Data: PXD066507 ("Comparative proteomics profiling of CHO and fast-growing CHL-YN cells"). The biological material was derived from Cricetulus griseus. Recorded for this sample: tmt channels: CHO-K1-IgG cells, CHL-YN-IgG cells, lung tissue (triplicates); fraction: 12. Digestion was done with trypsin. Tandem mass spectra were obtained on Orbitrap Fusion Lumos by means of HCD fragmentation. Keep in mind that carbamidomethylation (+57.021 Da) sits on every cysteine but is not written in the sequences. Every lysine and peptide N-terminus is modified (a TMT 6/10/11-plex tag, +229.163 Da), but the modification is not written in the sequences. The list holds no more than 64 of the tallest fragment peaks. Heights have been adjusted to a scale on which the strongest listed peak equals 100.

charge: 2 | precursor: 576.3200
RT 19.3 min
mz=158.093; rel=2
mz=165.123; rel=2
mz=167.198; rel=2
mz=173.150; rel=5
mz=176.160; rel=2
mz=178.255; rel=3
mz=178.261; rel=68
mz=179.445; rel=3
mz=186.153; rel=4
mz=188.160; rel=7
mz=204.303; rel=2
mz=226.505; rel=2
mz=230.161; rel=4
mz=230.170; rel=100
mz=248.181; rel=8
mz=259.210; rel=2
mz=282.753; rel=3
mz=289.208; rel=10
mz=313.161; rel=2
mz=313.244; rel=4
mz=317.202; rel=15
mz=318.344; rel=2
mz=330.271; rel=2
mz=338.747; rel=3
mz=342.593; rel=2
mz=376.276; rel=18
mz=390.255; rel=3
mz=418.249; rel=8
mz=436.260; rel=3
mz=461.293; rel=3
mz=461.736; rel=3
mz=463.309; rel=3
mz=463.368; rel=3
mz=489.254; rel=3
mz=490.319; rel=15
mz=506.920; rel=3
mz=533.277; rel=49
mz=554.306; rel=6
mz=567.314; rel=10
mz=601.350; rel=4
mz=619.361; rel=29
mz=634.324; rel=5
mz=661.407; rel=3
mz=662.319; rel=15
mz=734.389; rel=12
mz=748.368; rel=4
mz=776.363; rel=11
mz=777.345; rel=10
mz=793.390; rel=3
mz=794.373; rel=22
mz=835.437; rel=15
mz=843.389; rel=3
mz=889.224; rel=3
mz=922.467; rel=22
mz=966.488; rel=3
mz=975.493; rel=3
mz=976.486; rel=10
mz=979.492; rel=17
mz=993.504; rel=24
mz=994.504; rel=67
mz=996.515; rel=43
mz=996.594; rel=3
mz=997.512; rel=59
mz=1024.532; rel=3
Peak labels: 230.170 (cleaved tag), 289.208 (a1), 317.202 (b1), 376.276 (y1), 418.249 (a2), 490.319 (y3), 533.277 (b3), 567.314 (precursor-H2O(2+)), 601.350 (y4-H2O), 619.361 (y4), 634.324 (a4), 662.319 (b4), 748.368 (a6), 776.363 (b6), 835.437 (y6)
Proposed sequence: SESEGGK [high]
Formula: C42[13C]8H84N10[15N]2O18; Precursor error: +1.6 ppm; Intensity explained: 39%; Backbone bonds with an ion: 4 of 6; Neutral mass: 1150.625 Da; Residues whose order the peaks leave open: E2-S3